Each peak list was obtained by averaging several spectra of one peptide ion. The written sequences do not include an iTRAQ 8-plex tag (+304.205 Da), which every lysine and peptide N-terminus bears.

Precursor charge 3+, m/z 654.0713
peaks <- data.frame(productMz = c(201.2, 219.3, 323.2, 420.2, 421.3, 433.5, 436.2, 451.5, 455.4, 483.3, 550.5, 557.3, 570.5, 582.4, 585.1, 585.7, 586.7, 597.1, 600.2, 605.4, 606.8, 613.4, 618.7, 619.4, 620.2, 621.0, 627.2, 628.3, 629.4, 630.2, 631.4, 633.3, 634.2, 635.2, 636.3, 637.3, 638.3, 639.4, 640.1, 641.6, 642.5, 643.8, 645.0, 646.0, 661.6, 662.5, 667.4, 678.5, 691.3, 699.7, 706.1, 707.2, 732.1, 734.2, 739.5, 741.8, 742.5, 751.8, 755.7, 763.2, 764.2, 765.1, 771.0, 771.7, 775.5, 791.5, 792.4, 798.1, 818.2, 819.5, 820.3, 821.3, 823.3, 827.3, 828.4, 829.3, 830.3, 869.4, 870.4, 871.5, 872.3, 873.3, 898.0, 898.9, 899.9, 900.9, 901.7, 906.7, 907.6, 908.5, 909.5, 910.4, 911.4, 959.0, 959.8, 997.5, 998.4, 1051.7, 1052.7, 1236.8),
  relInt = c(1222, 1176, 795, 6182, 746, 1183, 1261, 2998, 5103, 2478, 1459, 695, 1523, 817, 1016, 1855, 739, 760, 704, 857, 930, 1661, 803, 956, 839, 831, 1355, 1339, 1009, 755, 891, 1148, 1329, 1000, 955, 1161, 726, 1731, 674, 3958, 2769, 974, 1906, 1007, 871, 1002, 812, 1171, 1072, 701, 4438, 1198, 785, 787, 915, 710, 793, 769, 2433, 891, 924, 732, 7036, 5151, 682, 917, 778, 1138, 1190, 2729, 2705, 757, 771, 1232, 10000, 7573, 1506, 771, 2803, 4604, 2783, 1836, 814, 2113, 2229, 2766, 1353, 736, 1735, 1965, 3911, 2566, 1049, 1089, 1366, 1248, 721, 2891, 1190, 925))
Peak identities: 451.5 (y1 +K) | 550.5 (y2 +V) | 678.5 (y3 +Q) | 791.5 (y4 +I) | 1051.7 (y6 +PY) | 742.5 (y7^2 +K) | 771.0 (y8^2 +G) | 420.2 (b1 +D) | 909.5 (b3 +GK) | 455.4 (b3^2) | 585.7 (b5^2 +PY) | 641.6 (b6^2 +I) | 706.1 (b7^2 +Q) | 755.7 (b8^2 +V) | 421.3 (b1 M+1) | 910.4 (b3 M+1) | 1052.7 (y6 M+1)
Likeliest peptide: DGKPYIQVK 99%
Elemental formula: C69[13C]21H150N21[15N]3O23; Matched intensity: 29%

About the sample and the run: Origin (species): Arabidopsis thaliana. Note that fragmentation was by CID. Fragment m/z values are accurate only to about 0.5.